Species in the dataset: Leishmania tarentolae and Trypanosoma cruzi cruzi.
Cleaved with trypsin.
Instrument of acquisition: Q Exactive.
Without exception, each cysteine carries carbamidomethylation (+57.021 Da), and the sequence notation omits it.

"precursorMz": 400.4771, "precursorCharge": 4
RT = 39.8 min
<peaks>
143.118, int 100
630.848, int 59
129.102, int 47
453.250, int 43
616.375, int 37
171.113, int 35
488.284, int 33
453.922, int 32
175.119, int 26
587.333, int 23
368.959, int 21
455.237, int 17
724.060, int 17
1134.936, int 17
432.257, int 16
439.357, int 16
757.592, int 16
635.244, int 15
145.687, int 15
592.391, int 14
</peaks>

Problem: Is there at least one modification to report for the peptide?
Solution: Modifications to report: none.

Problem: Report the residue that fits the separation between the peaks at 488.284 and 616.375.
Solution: Gap 128.091: lysine (K), residue mass 128.095.

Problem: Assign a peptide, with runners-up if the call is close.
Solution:
1. AVAPSTQEAKKEAIR (prob. 0.99)

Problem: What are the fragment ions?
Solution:
143.118 → a(2)
630.848 → y(11)(2+)
453.250 → y(12)(3+)
616.375 → y(5)
171.113 → b(2)
488.284 → y(4)
175.119 → y(1)
587.333 → y(10)(2+)